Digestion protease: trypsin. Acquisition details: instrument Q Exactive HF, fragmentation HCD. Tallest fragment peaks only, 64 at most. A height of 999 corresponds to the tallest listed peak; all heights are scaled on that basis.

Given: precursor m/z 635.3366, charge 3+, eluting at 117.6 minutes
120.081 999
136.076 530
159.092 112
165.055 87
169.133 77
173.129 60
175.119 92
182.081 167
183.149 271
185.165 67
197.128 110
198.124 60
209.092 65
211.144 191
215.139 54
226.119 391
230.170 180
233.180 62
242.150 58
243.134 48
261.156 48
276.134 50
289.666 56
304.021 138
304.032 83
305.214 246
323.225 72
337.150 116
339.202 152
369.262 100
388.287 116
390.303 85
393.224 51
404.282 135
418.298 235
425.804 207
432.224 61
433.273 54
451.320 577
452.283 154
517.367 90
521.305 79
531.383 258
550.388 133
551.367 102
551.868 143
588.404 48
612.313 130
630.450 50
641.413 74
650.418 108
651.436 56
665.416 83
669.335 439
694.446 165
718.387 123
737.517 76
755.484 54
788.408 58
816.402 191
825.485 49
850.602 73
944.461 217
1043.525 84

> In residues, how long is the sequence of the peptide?
The peptide is 13 residues long.

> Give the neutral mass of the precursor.
M = (m/z − 1.00728) × 3 = 1902.988 Da.

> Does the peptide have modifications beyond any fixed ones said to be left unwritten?
Yes, this peptide carries a TMTpro tag on the N-terminus and carbamidomethylation on C2.

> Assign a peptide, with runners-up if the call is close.
[TMTpro]-FC[Carbamidomethyl]GFQVLEPQLVY, probability 0.99

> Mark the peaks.
120.081 is immonium F, 136.076 is immonium Y, 182.081 is y1, 305.214 is tag ion, 339.202 is internal-PQL, 432.224 is internal-GFQV, 452.283 is b1, 612.313 is b2, 669.335 is b3, 788.408 is a4, 816.402 is b4, 944.461 is b5, 1043.525 is b6

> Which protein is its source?
NAD(P)H dehydrogenase [quinone] 1 (Nqo1, P05982), residues 179 to 191.

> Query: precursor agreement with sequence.
Error +0.3 ppm vs. calculated m/z 635.3364.